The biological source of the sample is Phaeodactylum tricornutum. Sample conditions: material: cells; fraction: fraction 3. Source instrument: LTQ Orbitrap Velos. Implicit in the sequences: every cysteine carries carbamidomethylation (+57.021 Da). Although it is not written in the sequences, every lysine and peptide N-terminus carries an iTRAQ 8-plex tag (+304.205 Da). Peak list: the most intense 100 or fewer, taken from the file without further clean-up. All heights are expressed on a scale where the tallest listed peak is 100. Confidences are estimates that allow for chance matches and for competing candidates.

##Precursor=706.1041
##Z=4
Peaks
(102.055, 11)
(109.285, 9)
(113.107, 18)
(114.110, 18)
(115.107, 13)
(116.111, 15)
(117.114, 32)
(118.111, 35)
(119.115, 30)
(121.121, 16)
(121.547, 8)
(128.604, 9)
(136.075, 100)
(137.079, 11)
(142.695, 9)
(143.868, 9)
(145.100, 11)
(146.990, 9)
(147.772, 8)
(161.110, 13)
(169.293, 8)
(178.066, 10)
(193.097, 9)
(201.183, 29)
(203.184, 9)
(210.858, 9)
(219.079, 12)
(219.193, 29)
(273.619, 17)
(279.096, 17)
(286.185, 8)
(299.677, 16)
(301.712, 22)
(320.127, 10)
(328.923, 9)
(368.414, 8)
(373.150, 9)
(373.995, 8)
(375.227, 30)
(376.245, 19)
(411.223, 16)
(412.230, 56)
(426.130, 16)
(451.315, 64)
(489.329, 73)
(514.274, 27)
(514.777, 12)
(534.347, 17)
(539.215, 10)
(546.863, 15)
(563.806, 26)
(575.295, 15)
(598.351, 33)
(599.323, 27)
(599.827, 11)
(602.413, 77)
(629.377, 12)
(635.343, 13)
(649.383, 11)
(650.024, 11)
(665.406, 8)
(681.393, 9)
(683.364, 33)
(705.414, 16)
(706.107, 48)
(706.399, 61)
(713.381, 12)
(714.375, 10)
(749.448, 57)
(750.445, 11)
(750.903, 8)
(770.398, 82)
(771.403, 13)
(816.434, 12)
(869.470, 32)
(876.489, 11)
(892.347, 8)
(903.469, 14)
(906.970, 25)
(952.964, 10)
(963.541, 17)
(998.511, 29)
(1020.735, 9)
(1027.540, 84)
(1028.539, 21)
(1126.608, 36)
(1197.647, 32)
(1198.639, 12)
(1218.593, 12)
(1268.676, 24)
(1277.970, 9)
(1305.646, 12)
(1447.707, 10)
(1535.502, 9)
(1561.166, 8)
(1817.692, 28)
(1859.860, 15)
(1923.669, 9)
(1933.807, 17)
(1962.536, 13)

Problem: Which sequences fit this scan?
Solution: ALLM(+15.99)YDVAAM(+15.99)TSGYEVGDM(+15.99)K, very high

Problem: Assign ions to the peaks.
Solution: imm E (102.06), tag reporter (113.11), tag reporter (114.11), tag reporter (115.11), tag reporter (116.11), tag reporter (117.11), tag reporter (118.11), tag reporter (119.12), tag reporter (121.12), imm Y (136.08), imm Y+i (137.08), int(AM(+15.99)) (219.08), int(YD) (279.10), y2^2 (299.68), int(AM(+15.99)T) (320.13), b1 (376.25), int(M(+15.99)YD) (426.13), y1 (451.32), b2 (489.33), y2-CH4SO (534.35), int(LM(+15.99)YD) (539.22), y2 (598.35), b3 (602.41), y3-CH4SO (649.38), precursor^4 (706.11), y4-CH4SO (706.40), y3 (713.38), y3+i (714.38), b4 (749.45), b4+i (750.45), y4 (770.40), y4+i (771.40), y5 (869.47), b6-CH4SO (963.54), y6 (998.51), b6 (1027.54), b6+i (1028.54), b7 (1126.61), b8 (1197.65), b8+i (1198.64), y8 (1218.59), b9 (1268.68), y9 (1305.65)